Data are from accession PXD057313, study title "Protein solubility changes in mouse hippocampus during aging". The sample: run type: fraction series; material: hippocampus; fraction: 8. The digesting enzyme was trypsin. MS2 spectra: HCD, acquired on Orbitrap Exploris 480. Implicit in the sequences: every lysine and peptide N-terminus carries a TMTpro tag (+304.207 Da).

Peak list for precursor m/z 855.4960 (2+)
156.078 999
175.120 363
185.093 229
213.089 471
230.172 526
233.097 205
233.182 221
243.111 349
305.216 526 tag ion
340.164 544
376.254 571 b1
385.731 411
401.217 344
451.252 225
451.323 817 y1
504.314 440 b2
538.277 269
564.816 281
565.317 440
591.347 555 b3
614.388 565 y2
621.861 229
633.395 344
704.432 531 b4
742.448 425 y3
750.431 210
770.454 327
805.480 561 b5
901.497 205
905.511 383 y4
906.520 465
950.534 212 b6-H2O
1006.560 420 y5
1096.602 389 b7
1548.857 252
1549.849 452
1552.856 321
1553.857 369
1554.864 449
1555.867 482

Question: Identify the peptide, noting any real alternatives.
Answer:
1. AQSLTYQYK (firm)

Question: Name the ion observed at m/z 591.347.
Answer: The annotation at m/z 591.347 is b3, which stands for the first 3 residues (AQS), charge 1+.

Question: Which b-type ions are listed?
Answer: b1, b2, b3, b4, b5 and b7.

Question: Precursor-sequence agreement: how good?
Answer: From the calculated m/z, 855.4895, an error of +7.6 ppm follows.